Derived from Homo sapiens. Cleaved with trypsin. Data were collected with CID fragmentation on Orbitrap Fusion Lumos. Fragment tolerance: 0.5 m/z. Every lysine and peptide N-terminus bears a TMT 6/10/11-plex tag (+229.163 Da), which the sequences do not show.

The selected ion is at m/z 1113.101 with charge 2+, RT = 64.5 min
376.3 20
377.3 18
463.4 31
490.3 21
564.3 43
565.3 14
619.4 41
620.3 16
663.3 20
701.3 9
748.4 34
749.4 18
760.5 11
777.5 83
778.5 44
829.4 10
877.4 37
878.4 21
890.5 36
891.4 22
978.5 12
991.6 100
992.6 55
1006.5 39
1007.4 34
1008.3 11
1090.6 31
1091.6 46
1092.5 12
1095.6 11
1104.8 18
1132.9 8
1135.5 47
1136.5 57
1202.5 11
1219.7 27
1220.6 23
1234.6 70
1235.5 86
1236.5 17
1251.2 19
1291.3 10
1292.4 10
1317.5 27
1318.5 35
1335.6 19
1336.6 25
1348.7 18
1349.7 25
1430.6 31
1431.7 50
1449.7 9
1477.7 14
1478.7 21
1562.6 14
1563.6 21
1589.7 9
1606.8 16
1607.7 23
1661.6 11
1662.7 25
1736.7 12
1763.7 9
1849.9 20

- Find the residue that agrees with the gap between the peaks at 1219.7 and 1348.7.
  The residue matching the gap of 129.0 is glutamate (E), residue mass 129.0.

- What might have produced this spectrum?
    FLEEEEEVTINVTSK (prob. 99%)

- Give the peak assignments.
  991.6  y7
777.5  y5
1234.6  b8
992.6  y7 isotope
1135.5  b7
778.5  y5 isotope
564.3  y3
619.4  b3
1006.5  b6
877.4  b5
890.5  y6
748.4  b4
1430.6  b10-H2O
463.4  y2
1090.6  y8
1219.7  y9
1220.6  y9 isotope
891.4  y6 isotope
878.4  b5 isotope
490.3  b2
663.3  y4
376.3  y1
1849.9  b14
1335.6  b9
749.4  b4 isotope
1348.7  y10
620.3  b3 isotope
1606.8  y12
1562.6  b11
1477.7  y11
565.3  y3 isotope
978.5  a6
1589.7  y12-NH3

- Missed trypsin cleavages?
  Zero missed sites.

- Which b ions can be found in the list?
  b2, b3, b4, b5, b6, b7, b8, b9, b11 and b14.